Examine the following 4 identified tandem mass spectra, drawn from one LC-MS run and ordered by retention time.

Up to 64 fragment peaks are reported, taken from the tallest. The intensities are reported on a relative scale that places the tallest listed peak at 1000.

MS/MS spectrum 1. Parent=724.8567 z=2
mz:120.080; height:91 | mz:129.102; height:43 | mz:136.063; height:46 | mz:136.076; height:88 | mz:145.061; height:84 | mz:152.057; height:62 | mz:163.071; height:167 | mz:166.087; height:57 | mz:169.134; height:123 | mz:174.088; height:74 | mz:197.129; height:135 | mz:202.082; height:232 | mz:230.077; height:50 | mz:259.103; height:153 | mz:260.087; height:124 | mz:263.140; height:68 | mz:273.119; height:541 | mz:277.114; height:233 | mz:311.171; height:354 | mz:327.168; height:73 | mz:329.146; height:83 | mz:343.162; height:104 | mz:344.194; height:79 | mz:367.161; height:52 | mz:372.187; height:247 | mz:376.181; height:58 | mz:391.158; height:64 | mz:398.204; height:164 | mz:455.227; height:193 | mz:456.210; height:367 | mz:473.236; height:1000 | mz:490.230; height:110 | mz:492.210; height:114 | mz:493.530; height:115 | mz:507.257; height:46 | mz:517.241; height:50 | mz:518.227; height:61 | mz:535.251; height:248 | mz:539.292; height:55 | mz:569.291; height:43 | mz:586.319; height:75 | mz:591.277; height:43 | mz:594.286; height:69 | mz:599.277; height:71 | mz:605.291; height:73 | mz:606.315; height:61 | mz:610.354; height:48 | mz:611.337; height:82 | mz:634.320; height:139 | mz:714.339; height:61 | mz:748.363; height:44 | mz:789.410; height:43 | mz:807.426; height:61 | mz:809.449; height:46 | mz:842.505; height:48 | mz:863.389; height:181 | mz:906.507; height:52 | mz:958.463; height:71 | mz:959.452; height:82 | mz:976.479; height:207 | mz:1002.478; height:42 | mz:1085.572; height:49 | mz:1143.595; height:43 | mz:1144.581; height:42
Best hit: SGQVYVNDLPVNSG
Conf.: near certain, 99%
Elemental formula: C62H97N17O23
Calculated mass: 1447.6943 Da
Error: +3.1 ppm
Explained intensity: 78%
Ions assigned:
mz:120.080; height:91; assignment:n/a | mz:129.102; height:43; assignment:n/a | mz:136.063; height:46; assignment:n/a | mz:136.076; height:88; assignment:Y immonium | mz:145.061; height:84; assignment:b2 | mz:152.057; height:62; assignment:n/a | mz:163.071; height:167; assignment:y2 | mz:166.087; height:57; assignment:n/a | mz:169.134; height:123; assignment:PV-CO internal | mz:174.088; height:74; assignment:NS-CO internal | mz:197.129; height:135; assignment:PV internal | mz:202.082; height:232; assignment:NS internal | mz:230.077; height:50; assignment:ND internal | mz:259.103; height:153; assignment:y3-H2O | mz:260.087; height:124; assignment:y3-NH3 | mz:263.140; height:68; assignment:VY internal | mz:273.119; height:541; assignment:b3 | mz:277.114; height:233; assignment:y3 | mz:311.171; height:354; assignment:PVN internal | mz:327.168; height:73; assignment:n/a | mz:329.146; height:83; assignment:VND internal | mz:343.162; height:104; assignment:NDL internal | mz:344.194; height:79; assignment:a4 | mz:367.161; height:52; assignment:n/a | mz:372.187; height:247; assignment:b4 | mz:376.181; height:58; assignment:y4 | mz:391.158; height:64; assignment:n/a | mz:398.204; height:164; assignment:PVNS internal | mz:455.227; height:193; assignment:y5-H2O | mz:456.210; height:367; assignment:y5-NH3 | mz:473.236; height:1000; assignment:y5 | mz:490.230; height:110; assignment:n/a | mz:492.210; height:114; assignment:YVND internal | mz:493.530; height:115; assignment:n/a | mz:507.257; height:46; assignment:a5 | mz:517.241; height:50; assignment:b5-H2O | mz:518.227; height:61; assignment:b5-NH3 | mz:535.251; height:248; assignment:b5 | mz:539.292; height:55; assignment:n/a | mz:569.291; height:43; assignment:y6-NH3 | mz:586.319; height:75; assignment:y6 | mz:591.277; height:43; assignment:n/a | mz:594.286; height:69; assignment:n/a | mz:599.277; height:71; assignment:n/a | mz:605.291; height:73; assignment:n/a | mz:606.315; height:61; assignment:n/a | mz:610.354; height:48; assignment:n/a | mz:611.337; height:82; assignment:n/a | mz:634.320; height:139; assignment:b6 | mz:714.339; height:61; assignment:n/a | mz:748.363; height:44; assignment:b7 | mz:789.410; height:43; assignment:n/a | mz:807.426; height:61; assignment:n/a | mz:809.449; height:46; assignment:n/a | mz:842.505; height:48; assignment:n/a | mz:863.389; height:181; assignment:b8 | mz:906.507; height:52; assignment:n/a | mz:958.463; height:71; assignment:b9-H2O | mz:959.452; height:82; assignment:b9-NH3 | mz:976.479; height:207; assignment:b9 | mz:1002.478; height:42; assignment:n/a | mz:1085.572; height:49; assignment:n/a | mz:1143.595; height:43; assignment:n/a | mz:1144.581; height:42; assignment:n/a

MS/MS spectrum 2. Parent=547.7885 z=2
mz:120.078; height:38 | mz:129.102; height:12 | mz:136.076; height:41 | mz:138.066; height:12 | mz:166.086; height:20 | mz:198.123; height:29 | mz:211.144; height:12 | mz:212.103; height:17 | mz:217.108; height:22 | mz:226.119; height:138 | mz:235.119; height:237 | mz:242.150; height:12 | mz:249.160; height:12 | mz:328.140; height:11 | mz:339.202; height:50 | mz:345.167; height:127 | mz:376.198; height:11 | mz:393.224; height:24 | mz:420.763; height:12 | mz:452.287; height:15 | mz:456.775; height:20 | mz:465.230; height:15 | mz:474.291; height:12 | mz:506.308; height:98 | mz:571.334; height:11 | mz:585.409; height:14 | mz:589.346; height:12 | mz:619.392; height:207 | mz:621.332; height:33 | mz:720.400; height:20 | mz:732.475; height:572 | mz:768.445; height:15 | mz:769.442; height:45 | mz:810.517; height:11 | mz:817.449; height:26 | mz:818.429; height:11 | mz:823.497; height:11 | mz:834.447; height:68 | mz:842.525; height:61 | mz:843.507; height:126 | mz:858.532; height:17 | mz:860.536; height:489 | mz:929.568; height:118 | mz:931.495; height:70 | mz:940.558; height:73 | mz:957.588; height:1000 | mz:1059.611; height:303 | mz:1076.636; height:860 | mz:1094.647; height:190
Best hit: YPNVDARLF
Conf.: very likely, 90%
Elemental formula: C51H75N13O14
Calculated mass: 1093.5556 Da
Error: +6.2 ppm
Explained intensity: 7%
Ions assigned:
mz:120.078; height:38; assignment:F immonium | mz:129.102; height:12; assignment:n/a | mz:136.076; height:41; assignment:Y immonium | mz:138.066; height:12; assignment:n/a | mz:166.086; height:20; assignment:y1 | mz:198.123; height:29; assignment:n/a | mz:211.144; height:12; assignment:n/a | mz:212.103; height:17; assignment:n/a | mz:217.108; height:22; assignment:n/a | mz:226.119; height:138; assignment:n/a | mz:235.119; height:237; assignment:n/a | mz:242.150; height:12; assignment:n/a | mz:249.160; height:12; assignment:n/a | mz:328.140; height:11; assignment:n/a | mz:339.202; height:50; assignment:n/a | mz:345.167; height:127; assignment:n/a | mz:376.198; height:11; assignment:n/a | mz:393.224; height:24; assignment:n/a | mz:420.763; height:12; assignment:n/a | mz:452.287; height:15; assignment:n/a | mz:456.775; height:20; assignment:n/a | mz:465.230; height:15; assignment:n/a | mz:474.291; height:12; assignment:n/a | mz:506.308; height:98; assignment:y4 | mz:571.334; height:11; assignment:n/a | mz:585.409; height:14; assignment:n/a | mz:589.346; height:12; assignment:n/a | mz:619.392; height:207; assignment:n/a | mz:621.332; height:33; assignment:y5 | mz:720.400; height:20; assignment:y6 | mz:732.475; height:572; assignment:n/a | mz:768.445; height:15; assignment:n/a | mz:769.442; height:45; assignment:n/a | mz:810.517; height:11; assignment:n/a | mz:817.449; height:26; assignment:n/a | mz:818.429; height:11; assignment:n/a | mz:823.497; height:11; assignment:n/a | mz:834.447; height:68; assignment:y7 | mz:842.525; height:61; assignment:n/a | mz:843.507; height:126; assignment:n/a | mz:858.532; height:17; assignment:n/a | mz:860.536; height:489; assignment:n/a | mz:929.568; height:118; assignment:n/a | mz:931.495; height:70; assignment:y8 | mz:940.558; height:73; assignment:n/a | mz:957.588; height:1000; assignment:n/a | mz:1059.611; height:303; assignment:n/a | mz:1076.636; height:860; assignment:n/a | mz:1094.647; height:190; assignment:n/a
Another precursor seems to contribute: HPQIIIRAF/2 at m/z 547.83, with 235.119 -> b2; 393.224 -> y3; 589.346 -> b5; 619.392 -> y5; 732.475 -> y6; 858.532 -> b7; 860.536 -> y7; 929.568 -> b8; 957.588 -> y8

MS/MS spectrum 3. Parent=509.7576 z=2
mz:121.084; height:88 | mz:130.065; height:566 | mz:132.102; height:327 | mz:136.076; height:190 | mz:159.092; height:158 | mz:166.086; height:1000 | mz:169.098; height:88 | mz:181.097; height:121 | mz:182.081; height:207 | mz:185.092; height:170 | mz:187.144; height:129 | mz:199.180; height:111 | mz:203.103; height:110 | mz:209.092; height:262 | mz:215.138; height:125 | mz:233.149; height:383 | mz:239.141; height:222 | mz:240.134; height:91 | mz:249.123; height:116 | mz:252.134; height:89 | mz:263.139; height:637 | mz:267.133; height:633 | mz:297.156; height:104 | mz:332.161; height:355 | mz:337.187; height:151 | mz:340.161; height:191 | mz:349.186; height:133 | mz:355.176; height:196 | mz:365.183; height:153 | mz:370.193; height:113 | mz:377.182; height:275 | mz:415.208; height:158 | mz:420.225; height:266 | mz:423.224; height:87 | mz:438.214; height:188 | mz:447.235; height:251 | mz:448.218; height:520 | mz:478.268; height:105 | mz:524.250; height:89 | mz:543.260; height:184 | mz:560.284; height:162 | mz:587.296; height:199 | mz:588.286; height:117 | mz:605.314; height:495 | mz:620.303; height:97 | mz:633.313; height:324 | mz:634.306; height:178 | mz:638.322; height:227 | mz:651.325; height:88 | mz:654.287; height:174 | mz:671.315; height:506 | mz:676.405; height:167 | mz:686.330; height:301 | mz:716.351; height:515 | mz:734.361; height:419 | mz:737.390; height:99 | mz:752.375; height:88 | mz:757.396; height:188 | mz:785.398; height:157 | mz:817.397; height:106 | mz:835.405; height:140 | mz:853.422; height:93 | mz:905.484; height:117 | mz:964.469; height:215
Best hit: QPAPAWTTF
Conf.: near certain, 99%
Elemental formula: C49H67N11O13
Calculated mass: 1017.4920 Da
Error: +8.5 ppm
Explained intensity: 34%
Ions assigned:
mz:121.084; height:88; assignment:n/a | mz:130.065; height:566; assignment:n/a | mz:132.102; height:327; assignment:n/a | mz:136.076; height:190; assignment:n/a | mz:159.092; height:158; assignment:W immonium | mz:166.086; height:1000; assignment:y1 | mz:169.098; height:88; assignment:n/a | mz:181.097; height:121; assignment:n/a | mz:182.081; height:207; assignment:n/a | mz:185.092; height:170; assignment:n/a | mz:187.144; height:129; assignment:n/a | mz:199.180; height:111; assignment:n/a | mz:203.103; height:110; assignment:n/a | mz:209.092; height:262; assignment:b2-NH3 | mz:215.138; height:125; assignment:n/a | mz:233.149; height:383; assignment:n/a | mz:239.141; height:222; assignment:n/a | mz:240.134; height:91; assignment:APA internal | mz:249.123; height:116; assignment:y2-H2O | mz:252.134; height:89; assignment:n/a | mz:263.139; height:637; assignment:n/a | mz:267.133; height:633; assignment:y2 | mz:297.156; height:104; assignment:b3 | mz:332.161; height:355; assignment:n/a | mz:337.187; height:151; assignment:PAPA internal | mz:340.161; height:191; assignment:n/a | mz:349.186; height:133; assignment:n/a | mz:355.176; height:196; assignment:PAW internal | mz:365.183; height:153; assignment:n/a | mz:370.193; height:113; assignment:n/a | mz:377.182; height:275; assignment:b4-NH3 | mz:415.208; height:158; assignment:n/a | mz:420.225; height:266; assignment:n/a | mz:423.224; height:87; assignment:n/a | mz:438.214; height:188; assignment:n/a | mz:447.235; height:251; assignment:b5-H2O | mz:448.218; height:520; assignment:b5-NH3 | mz:478.268; height:105; assignment:n/a | mz:524.250; height:89; assignment:n/a | mz:543.260; height:184; assignment:n/a | mz:560.284; height:162; assignment:n/a | mz:587.296; height:199; assignment:n/a | mz:588.286; height:117; assignment:n/a | mz:605.314; height:495; assignment:n/a | mz:620.303; height:97; assignment:n/a | mz:633.313; height:324; assignment:b6-H2O | mz:634.306; height:178; assignment:n/a | mz:638.322; height:227; assignment:n/a | mz:651.325; height:88; assignment:b6 | mz:654.287; height:174; assignment:n/a | mz:671.315; height:506; assignment:n/a | mz:676.405; height:167; assignment:n/a | mz:686.330; height:301; assignment:n/a | mz:716.351; height:515; assignment:n/a | mz:734.361; height:419; assignment:b7-H2O | mz:737.390; height:99; assignment:n/a | mz:752.375; height:88; assignment:b7 | mz:757.396; height:188; assignment:n/a | mz:785.398; height:157; assignment:n/a | mz:817.397; height:106; assignment:n/a | mz:835.405; height:140; assignment:b8-H2O | mz:853.422; height:93; assignment:b8 | mz:905.484; height:117; assignment:n/a | mz:964.469; height:215; assignment:n/a

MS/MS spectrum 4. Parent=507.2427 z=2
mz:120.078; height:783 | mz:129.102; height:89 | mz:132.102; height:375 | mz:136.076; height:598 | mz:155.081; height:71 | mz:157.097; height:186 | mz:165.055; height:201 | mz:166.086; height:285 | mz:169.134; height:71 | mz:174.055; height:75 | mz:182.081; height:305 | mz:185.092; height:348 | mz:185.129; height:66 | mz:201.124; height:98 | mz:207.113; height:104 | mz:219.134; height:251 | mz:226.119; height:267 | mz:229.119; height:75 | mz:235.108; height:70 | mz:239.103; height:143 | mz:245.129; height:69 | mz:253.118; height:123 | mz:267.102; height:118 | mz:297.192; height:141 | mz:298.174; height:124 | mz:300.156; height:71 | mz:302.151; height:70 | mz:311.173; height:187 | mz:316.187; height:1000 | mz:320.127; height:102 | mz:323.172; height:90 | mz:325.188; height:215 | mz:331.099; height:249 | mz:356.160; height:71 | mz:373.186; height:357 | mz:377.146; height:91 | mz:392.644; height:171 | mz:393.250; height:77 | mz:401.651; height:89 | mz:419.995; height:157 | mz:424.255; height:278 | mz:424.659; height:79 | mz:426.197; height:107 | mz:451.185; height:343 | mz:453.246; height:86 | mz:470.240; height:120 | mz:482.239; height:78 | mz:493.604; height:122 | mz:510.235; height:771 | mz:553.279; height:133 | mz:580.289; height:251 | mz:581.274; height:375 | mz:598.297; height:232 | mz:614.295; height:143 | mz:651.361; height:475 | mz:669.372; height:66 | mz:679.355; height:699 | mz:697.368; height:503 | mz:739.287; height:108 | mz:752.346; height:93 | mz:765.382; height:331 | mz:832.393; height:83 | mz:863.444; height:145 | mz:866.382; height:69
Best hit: FPGAPFTNY
Conf.: near certain, 98%
Elemental formula: C50H64N10O13
Calculated mass: 1012.4654 Da
Error: +5.3 ppm
Explained intensity: 17%
Ions assigned:
mz:120.078; height:783; assignment:F immonium | mz:129.102; height:89; assignment:n/a | mz:132.102; height:375; assignment:n/a | mz:136.076; height:598; assignment:Y immonium | mz:155.081; height:71; assignment:n/a | mz:157.097; height:186; assignment:n/a | mz:165.055; height:201; assignment:n/a | mz:166.086; height:285; assignment:n/a | mz:169.134; height:71; assignment:n/a | mz:174.055; height:75; assignment:n/a | mz:182.081; height:305; assignment:y1 | mz:185.092; height:348; assignment:n/a | mz:185.129; height:66; assignment:n/a | mz:201.124; height:98; assignment:n/a | mz:207.113; height:104; assignment:n/a | mz:219.134; height:251; assignment:n/a | mz:226.119; height:267; assignment:n/a | mz:229.119; height:75; assignment:n/a | mz:235.108; height:70; assignment:n/a | mz:239.103; height:143; assignment:n/a | mz:245.129; height:69; assignment:b2 | mz:253.118; height:123; assignment:n/a | mz:267.102; height:118; assignment:n/a | mz:297.192; height:141; assignment:n/a | mz:298.174; height:124; assignment:n/a | mz:300.156; height:71; assignment:n/a | mz:302.151; height:70; assignment:b3 | mz:311.173; height:187; assignment:n/a | mz:316.187; height:1000; assignment:n/a | mz:320.127; height:102; assignment:n/a | mz:323.172; height:90; assignment:n/a | mz:325.188; height:215; assignment:n/a | mz:331.099; height:249; assignment:n/a | mz:356.160; height:71; assignment:n/a | mz:373.186; height:357; assignment:b4 | mz:377.146; height:91; assignment:n/a | mz:392.644; height:171; assignment:n/a | mz:393.250; height:77; assignment:n/a | mz:401.651; height:89; assignment:n/a | mz:419.995; height:157; assignment:n/a | mz:424.255; height:278; assignment:n/a | mz:424.659; height:79; assignment:n/a | mz:426.197; height:107; assignment:n/a | mz:451.185; height:343; assignment:n/a | mz:453.246; height:86; assignment:n/a | mz:470.240; height:120; assignment:b5 | mz:482.239; height:78; assignment:n/a | mz:493.604; height:122; assignment:n/a | mz:510.235; height:771; assignment:n/a | mz:553.279; height:133; assignment:n/a | mz:580.289; height:251; assignment:n/a | mz:581.274; height:375; assignment:n/a | mz:598.297; height:232; assignment:n/a | mz:614.295; height:143; assignment:n/a | mz:651.361; height:475; assignment:n/a | mz:669.372; height:66; assignment:n/a | mz:679.355; height:699; assignment:n/a | mz:697.368; height:503; assignment:n/a | mz:739.287; height:108; assignment:n/a | mz:752.346; height:93; assignment:n/a | mz:765.382; height:331; assignment:n/a | mz:832.393; height:83; assignment:b8 | mz:863.444; height:145; assignment:n/a | mz:866.382; height:69; assignment:n/a

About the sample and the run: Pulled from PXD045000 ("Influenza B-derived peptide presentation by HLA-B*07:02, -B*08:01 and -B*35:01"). Sample organism: Homo sapiens. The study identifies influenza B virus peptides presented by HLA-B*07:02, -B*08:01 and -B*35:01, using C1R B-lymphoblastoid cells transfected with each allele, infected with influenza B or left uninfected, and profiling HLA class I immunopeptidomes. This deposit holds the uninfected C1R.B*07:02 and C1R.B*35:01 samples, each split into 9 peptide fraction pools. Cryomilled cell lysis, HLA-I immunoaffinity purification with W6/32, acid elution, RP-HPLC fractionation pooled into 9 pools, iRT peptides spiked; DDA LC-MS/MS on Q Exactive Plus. Recorded for this sample: strain: C1R.B*35:01; material: B-lymphoblastoid cells; genotype: transfected with HLA-B*35:01; treatment: uninfected; extract: HLA class I peptides immunopurified with W6/32 antibody; fraction: pool 4. Protease digestion: not performed.